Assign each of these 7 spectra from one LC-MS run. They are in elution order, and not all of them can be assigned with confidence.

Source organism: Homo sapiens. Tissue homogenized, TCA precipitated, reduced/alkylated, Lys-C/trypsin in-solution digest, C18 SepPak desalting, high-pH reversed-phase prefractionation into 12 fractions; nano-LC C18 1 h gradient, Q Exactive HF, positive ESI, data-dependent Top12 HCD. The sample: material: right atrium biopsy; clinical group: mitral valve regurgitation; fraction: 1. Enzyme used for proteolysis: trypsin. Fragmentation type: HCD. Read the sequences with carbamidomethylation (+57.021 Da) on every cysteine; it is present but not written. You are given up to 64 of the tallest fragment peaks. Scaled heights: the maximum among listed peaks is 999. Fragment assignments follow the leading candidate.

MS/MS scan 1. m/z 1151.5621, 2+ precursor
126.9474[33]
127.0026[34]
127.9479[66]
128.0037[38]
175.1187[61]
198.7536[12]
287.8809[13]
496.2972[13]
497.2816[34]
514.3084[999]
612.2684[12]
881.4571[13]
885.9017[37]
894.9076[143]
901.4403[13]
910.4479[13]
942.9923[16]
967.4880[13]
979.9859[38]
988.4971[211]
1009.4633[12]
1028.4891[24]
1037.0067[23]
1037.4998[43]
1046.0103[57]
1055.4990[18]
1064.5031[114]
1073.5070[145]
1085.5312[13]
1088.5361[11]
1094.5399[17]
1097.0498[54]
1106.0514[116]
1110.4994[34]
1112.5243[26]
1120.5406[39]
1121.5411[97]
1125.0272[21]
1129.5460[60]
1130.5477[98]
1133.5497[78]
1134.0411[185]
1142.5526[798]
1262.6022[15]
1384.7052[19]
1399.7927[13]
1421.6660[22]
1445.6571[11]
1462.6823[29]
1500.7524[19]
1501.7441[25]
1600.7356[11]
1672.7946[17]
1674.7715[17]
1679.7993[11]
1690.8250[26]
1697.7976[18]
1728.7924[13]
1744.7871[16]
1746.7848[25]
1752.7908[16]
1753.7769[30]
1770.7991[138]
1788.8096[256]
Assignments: [(175.12, "y1 +R"), (514.31, "y4 +PNK"), (1421.67, "y11"), (910.45, "y14²⁺ +ELR"), (988.50, "y15²⁺ +R"), (1046.01, "y16²⁺ +D"), (1094.54, "y17²⁺ +P"), (612.27, "b5"), (881.46, "b7 +LR"), (1788.81, "b14"), (894.91, "b14²⁺"), (1064.50, "b17²⁺ +PNK"), (496.30, "y4-H2O"), (497.28, "y4-NH3"), (901.44, "y14-H2O²⁺"), (979.99, "y15-NH3²⁺"), (1037.01, "y16-H2O²⁺"), (1037.50, "y16-NH3²⁺"), (1085.53, "y17-H2O²⁺"), (1770.80, "b14-H2O"), (885.90, "b14-H2O²⁺"), (1055.50, "b17-H2O²⁺"), (1142.55, "p-H2O²⁺")]
Candidates: {"NPDRELRPWCFTTDPNKR": "high"}
Mass error: +1.0 ppm

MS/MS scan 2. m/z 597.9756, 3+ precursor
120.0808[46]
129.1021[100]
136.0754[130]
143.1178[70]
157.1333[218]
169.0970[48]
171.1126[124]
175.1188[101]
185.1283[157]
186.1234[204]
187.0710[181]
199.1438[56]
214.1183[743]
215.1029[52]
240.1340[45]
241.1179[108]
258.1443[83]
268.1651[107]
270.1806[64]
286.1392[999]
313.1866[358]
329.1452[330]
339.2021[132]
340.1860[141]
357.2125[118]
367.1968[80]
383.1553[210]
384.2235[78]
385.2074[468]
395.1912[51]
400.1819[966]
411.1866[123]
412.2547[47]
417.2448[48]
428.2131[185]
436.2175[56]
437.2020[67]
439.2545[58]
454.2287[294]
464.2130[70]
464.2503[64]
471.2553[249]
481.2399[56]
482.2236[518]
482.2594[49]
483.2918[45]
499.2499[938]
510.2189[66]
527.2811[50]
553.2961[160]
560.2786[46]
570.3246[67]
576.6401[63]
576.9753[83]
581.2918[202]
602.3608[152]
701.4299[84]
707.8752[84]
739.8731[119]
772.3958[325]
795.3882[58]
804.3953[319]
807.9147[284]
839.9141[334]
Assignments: [(175.12, "y1 +R"), (417.24, "y3 +LE"), (602.36, "y5 +GK"), (701.43, "y6 +V"), (739.87, "y12²⁺"), (804.40, "y13²⁺ +E"), (839.91, "y14²⁺ +A"), (560.28, "y14³⁺"), (185.13, "b2 +LA"), (707.88, "y12-CH4SO²⁺"), (772.40, "y13-CH4SO²⁺"), (795.39, "y13-H2O²⁺"), (807.91, "y14-CH4SO²⁺"), (464.21, "b8-NH3²⁺"), (157.13, "a2"), (576.64, "p-CH4SO³⁺"), (576.98, "p-CH4SO³⁺ isotope")]
Candidates: {"LAEMDRDLM(ox)VGKLER": "low", "LAEM(ox)DRDLMVGKLER": "very low"}
The fragments leave the site open.

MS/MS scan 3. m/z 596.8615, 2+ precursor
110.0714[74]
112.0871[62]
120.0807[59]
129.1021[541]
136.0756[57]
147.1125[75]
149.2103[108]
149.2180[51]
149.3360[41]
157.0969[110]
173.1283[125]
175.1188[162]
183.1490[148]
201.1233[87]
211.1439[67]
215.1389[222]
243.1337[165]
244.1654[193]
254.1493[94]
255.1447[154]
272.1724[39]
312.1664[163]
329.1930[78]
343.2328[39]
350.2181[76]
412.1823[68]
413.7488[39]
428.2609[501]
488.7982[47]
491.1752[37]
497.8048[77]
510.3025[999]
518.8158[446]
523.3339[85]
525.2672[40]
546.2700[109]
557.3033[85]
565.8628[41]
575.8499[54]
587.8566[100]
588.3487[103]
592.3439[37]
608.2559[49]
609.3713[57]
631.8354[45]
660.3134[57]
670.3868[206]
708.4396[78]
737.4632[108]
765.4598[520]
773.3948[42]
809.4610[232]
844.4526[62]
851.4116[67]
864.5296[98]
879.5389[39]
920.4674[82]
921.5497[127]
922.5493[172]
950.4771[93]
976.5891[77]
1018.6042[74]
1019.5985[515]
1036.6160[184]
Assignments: [(175.12, "y1 +R"), (272.17, "y2 +P"), (329.19, "y3 +G"), (428.26, "y4 +V"), (557.30, "y5 +E"), (670.39, "y6 +L"), (413.75, "y7²⁺ +R"), (1036.62, "y9 +PI"), (518.82, "y9²⁺"), (157.10, "b2 +GV"), (254.15, "b3 +P"), (523.33, "b5 +IR"), (765.46, "b7 +LE"), (864.53, "b8 +V"), (921.55, "b9 +G"), (1018.60, "b10 +P"), (255.14, "y2-NH3"), (312.17, "y3-NH3"), (809.46, "y7-NH3"), (922.55, "y8-NH3"), (1019.60, "y9-NH3"), (510.30, "y9-NH3²⁺"), (129.10, "a2"), (737.46, "a7"), (587.86, "p-H2O²⁺"), (588.35, "p-NH3²⁺"), (183.15, "int(PI-CO)"), (211.14, "int(PI)"), (215.14, "int(LE-CO)"), (243.13, "int(LE)"), (609.37, "int(PIRLE)"), (708.44, "int(PIRLEV)"), (112.09, "R-NH3 immonium")]
Candidates: {"GVPIRLEVGPR": "very high"}
Mass error: -0.3 ppm
Further peaks fit a co-eluting peptide: ATVFLNPAACK (2+, m/z 596.31): y1 147.11, y5 546.27, y6 660.31, y7 773.39, y8 920.47

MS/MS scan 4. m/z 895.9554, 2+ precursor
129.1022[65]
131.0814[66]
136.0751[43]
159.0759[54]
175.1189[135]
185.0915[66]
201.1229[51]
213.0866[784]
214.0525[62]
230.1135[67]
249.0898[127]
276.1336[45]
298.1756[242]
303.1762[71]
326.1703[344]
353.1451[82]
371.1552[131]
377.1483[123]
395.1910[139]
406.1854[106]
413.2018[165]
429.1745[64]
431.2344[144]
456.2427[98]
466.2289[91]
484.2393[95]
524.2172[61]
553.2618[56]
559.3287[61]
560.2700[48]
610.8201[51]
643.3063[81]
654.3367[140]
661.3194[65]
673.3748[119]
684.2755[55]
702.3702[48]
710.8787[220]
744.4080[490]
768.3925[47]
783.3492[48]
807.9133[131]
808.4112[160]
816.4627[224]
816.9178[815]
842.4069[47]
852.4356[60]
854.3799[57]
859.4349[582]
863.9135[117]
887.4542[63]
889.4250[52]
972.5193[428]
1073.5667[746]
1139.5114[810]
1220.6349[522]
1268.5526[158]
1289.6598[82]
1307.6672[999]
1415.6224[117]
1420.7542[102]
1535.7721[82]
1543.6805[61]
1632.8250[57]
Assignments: [(175.12, "y1 +R"), (303.18, "y2 +Q"), (431.23, "y3 +Q"), (559.33, "y4 +K"), (673.37, "y5 +N"), (744.41, "y6 +A"), (859.43, "y7 +D"), (972.52, "y8 +I"), (1073.57, "y9 +T"), (1220.63, "y10 +F"), (610.82, "y10²⁺"), (1307.67, "y11 +S"), (654.34, "y11²⁺"), (1420.75, "y12 +I"), (710.88, "y12²⁺"), (1535.77, "y13 +D"), (768.39, "y13²⁺"), (1632.83, "y14 +P"), (816.92, "y14²⁺"), (852.44, "y15²⁺ +A"), (159.08, "b2 +SA"), (371.16, "b4 +PD"), (484.24, "b5 +I"), (842.41, "y7-NH3"), (1289.66, "y11-H2O"), (702.37, "y12-NH3²⁺"), (807.91, "y14-H2O²⁺"), (808.41, "y14-NH3²⁺"), (353.15, "b4-H2O"), (466.23, "b5-H2O"), (553.26, "b6-H2O"), (131.08, "a2"), (456.24, "a5"), (185.09, "int(PD-CO)"), (201.12, "int(IS)"), (213.09, "int(PD)"), (326.17, "int(PDI)"), (413.20, "int(PDIS)"), (560.27, "int(PDISF)"), (661.32, "int(PDISFT)")]
Candidates: {"SAPDISFTIDANKQQR": "very high"}
Mass error: +0.2 ppm

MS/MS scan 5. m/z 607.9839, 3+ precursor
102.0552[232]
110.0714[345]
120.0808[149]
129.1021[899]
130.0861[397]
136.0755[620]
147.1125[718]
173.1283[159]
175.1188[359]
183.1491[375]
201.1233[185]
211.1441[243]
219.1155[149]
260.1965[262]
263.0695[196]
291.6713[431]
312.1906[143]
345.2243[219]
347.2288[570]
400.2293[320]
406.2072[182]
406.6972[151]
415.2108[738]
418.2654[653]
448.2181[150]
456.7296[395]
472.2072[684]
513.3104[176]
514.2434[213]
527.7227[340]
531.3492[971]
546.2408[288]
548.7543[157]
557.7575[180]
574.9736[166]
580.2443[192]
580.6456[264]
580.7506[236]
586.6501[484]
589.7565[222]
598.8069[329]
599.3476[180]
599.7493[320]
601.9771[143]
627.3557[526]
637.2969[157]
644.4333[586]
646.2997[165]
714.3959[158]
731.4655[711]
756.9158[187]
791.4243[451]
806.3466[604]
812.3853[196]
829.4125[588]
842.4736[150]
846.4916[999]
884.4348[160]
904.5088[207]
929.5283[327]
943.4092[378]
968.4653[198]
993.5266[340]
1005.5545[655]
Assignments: [(147.11, "y1 +K"), (260.20, "y2 +L"), (347.23, "y3 +S"), (418.27, "y4 +A"), (531.35, "y5 +L"), (644.43, "y6 +I"), (731.47, "y7 +S"), (846.49, "y8 +D"), (993.53, "y9 +M(ox)"), (400.23, "b3 +RKD"), (513.31, "b4 +L"), (627.36, "b5 +N"), (829.41, "b7 +SD"), (415.21, "b7²⁺"), (546.24, "b9²⁺ +M(ox)D"), (589.76, "b10²⁺ +S"), (646.30, "b11²⁺ +I"), (129.10, "y1-H2O"), (130.09, "y1-NH3"), (201.12, "y4-NH3²⁺"), (929.53, "y9-CH4SO"), (812.39, "b7-NH3"), (406.21, "b7-H2O²⁺"), (406.70, "b7-NH3²⁺"), (580.75, "b10-H2O²⁺"), (637.30, "b11-H2O²⁺"), (586.65, "p-CH4SO³⁺"), (601.98, "p-H2O³⁺"), (263.07, "int(DM(ox))")]
Candidates: {"RKDLNSDM(ox)DSILASLK": "very high"}
Mass error: -0.2 ppm

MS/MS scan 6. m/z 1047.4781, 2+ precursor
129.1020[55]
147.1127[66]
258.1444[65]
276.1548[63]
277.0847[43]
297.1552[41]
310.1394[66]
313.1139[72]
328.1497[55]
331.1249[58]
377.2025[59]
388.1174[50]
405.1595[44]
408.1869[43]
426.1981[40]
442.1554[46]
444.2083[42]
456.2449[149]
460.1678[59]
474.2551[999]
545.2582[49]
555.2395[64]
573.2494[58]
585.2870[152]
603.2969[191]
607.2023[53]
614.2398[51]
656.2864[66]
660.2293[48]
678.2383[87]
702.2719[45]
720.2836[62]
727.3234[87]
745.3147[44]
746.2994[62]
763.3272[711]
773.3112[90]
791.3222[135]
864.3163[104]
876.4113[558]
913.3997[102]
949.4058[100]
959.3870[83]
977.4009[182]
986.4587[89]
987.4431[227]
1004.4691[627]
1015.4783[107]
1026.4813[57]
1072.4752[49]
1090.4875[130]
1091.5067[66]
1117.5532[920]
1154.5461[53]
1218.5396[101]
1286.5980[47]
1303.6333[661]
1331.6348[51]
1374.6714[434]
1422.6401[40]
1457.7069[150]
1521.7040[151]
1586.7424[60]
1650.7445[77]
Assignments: [(147.11, "y1 +K"), (276.15, "y2 +E"), (377.20, "y3 +T"), (474.26, "y4 +P"), (603.30, "y5 +E"), (763.33, "y6 +C"), (876.41, "y7 +I"), (1004.47, "y8 +Q"), (1117.55, "y9 +L"), (1303.63, "y10 +W"), (1374.67, "y11 +A"), (1521.70, "y12 +M(ox)"), (1650.74, "y13 +E"), (444.21, "b5"), (573.25, "b6 +E"), (720.28, "b7 +M(ox)"), (791.32, "b8 +A"), (977.40, "b9 +W"), (1090.49, "b10 +L"), (1218.54, "b11 +Q"), (1331.63, "b12 +I"), (129.10, "y1-H2O"), (258.14, "y2-H2O"), (456.24, "y4-H2O"), (585.29, "y5-H2O"), (745.31, "y6-H2O"), (746.30, "y6-NH3"), (986.46, "y8-H2O"), (987.44, "y8-NH3"), (1286.60, "y10-NH3"), (1457.71, "y12-CH4SO"), (1586.74, "y13-CH4SO"), (297.16, "b4-H2O"), (426.20, "b5-H2O"), (555.24, "b6-H2O"), (656.29, "b7-CH4SO"), (702.27, "b7-H2O"), (727.32, "b8-CH4SO"), (773.31, "b8-H2O"), (913.40, "b9-CH4SO"), (959.39, "b9-H2O"), (1026.48, "b10-CH4SO"), (1072.48, "b10-H2O"), (1154.55, "b11-CH4SO"), (545.26, "a6"), (949.41, "a9"), (1015.48, "p-CH4SO²⁺"), (277.08, "int(EM(ox))"), (310.14, "int(EPT-H2O)"), (328.15, "int(EPT)"), (331.12, "int(GGSE)"), (405.16, "int(M(ox)AW)")]
Candidates: {"IGGSEEM(ox)AWLQICEPTEK": "very high"}
Mass error: -1.4 ppm

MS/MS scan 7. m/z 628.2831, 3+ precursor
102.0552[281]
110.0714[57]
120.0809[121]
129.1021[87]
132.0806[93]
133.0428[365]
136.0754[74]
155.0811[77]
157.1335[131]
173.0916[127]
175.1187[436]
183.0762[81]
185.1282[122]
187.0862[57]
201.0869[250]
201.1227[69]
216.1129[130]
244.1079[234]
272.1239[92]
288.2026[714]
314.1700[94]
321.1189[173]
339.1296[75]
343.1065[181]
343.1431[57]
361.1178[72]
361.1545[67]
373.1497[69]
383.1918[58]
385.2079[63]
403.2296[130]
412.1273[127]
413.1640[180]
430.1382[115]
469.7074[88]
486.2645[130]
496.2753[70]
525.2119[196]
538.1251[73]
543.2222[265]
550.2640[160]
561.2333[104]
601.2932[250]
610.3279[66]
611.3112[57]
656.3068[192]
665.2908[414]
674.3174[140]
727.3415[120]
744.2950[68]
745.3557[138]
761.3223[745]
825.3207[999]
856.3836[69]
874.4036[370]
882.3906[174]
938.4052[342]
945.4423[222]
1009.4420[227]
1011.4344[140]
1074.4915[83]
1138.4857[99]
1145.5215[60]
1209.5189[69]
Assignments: [(175.12, "y1 +R"), (288.20, "y2 +I"), (403.23, "y3 +D"), (550.26, "y4 +M(ox)"), (665.29, "y5 +D"), (825.32, "y6 +C"), (413.16, "y6²⁺"), (938.41, "y7 +L"), (469.71, "y7²⁺"), (1009.44, "y8 +A"), (1138.49, "y9 +E"), (1209.52, "y10 +A"), (201.09, "b2 +EA"), (361.12, "b3 +C"), (561.23, "b5 +SI"), (674.32, "b6 +L"), (745.36, "b7 +A"), (874.40, "b8 +E"), (945.44, "b9 +A"), (486.26, "y4-CH4SO"), (601.29, "y5-CH4SO"), (761.32, "y6-CH4SO"), (1074.49, "y9-CH4SO"), (1145.52, "y10-CH4SO"), (183.08, "b2-H2O"), (343.11, "b3-H2O"), (430.14, "b4-H2O"), (543.22, "b5-H2O"), (656.31, "b6-H2O"), (727.34, "b7-H2O"), (856.38, "b8-H2O"), (102.06, "a1"), (173.09, "a2"), (157.13, "int(LA-CO)"), (185.13, "int(LA)"), (201.12, "int(SI)"), (272.12, "int(AEA)"), (314.17, "int(LAE)"), (343.14, "int(CSI-H2O)"), (361.15, "int(CSI)"), (385.21, "int(LAEA)"), (538.13, "int(CDM(ox)D)"), (133.04, "C(cam) immonium")]
Candidates: {"EACSILAEALCDM(ox)DIR": "very high"}
Mass error: +0.2 ppm